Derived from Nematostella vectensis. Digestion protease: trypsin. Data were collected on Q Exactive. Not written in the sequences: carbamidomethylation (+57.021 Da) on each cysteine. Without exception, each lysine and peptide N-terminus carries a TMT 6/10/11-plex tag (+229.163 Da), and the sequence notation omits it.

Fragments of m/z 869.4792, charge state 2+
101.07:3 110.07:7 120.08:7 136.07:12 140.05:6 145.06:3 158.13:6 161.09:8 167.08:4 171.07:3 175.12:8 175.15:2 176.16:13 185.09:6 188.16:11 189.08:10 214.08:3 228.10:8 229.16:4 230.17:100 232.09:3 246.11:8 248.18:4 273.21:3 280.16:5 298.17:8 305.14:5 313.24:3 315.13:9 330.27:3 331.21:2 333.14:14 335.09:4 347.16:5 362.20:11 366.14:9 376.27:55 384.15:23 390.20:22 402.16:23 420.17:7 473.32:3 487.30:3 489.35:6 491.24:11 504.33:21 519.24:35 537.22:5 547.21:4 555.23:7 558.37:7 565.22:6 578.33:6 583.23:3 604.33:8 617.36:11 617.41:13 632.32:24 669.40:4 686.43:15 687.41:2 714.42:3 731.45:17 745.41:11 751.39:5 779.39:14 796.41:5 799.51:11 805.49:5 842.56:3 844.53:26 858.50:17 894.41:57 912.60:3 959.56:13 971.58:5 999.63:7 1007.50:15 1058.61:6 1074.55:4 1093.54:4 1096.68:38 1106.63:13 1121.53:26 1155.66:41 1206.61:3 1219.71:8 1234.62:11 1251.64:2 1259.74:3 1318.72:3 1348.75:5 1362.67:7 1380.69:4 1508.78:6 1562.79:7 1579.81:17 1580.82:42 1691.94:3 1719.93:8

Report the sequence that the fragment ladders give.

Precursor neutral mass is 1736.944 Da (m/z 869.4792, charge state 2+).

y ladder, starting at 19.018 for water plus a proton, read from the C-terminus:
y1 376.27: +357.25 = K(+229.16)
y2 504.33: +128.06 = Q
y3 617.41: +113.08 = L/I
y4 731.45: +114.04 = N
y5 844.53: +113.08 = L/I
y6 959.56: +115.03 = D
y7 1106.63: +147.07 = F
y8 1219.71: +113.08 = L/I
y9 1348.75: +129.04 = E
Remaining mass between the last y ion and MH+: 389.20 = C(+57.02) with the terminal +229.16

Series: b; read from: N-terminus; start: a proton (1.007):
b1 390.20: +389.19 = C(+57.02) with the terminal +229.16
b2 519.24: +129.04 = E
b3 632.32: +113.08 = L/I
b4 779.39: +147.07 = F
b5 894.41: +115.02 = D
b6 1007.50: +113.09 = L/I
b7 1121.53: +114.03 = N
b8 1234.62: +113.09 = L/I
b9 1362.67: +128.05 = Q
Step from the final b ion to the whole peptide (MH+ - H2O): 357.27 = K(+229.16)

The peptide assignment is CELFDLNLQK, for which the calculated mass is 1736.954 Da. Telling L from I takes more than these masses.

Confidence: confident
Peak assignments:
| m/z | ion |
|---|---|
| 230.17 | tag ion |
| 894.41 | b5 |
| 376.27 | y1 |
| 519.24 | b2 |
| 844.53 | y5 |
| 1121.53 | b7 |
| 632.32 | b3 |
| 390.20 | b1 |
| 504.33 | y2 |
| 731.45 | y4 |
| 1007.50 | b6 |
| 779.39 | b4 |
| 1106.63 | y7 |
| 617.41 | y3 |
| 959.56 | y6 |
| 491.24 | a2 |
| 1234.62 | b8 |
| 362.20 | a1 |
| 1219.71 | y8 |
| 604.33 | a3 |
| 120.08 | F immonium |
| 1362.67 | b9 |
| 1348.75 | y9 |
| 751.39 | a4 |
| 1093.54 | a7 |
| 487.30 | y2-17 |
| 714.42 | y4-17 |
| 101.07 | Q immonium |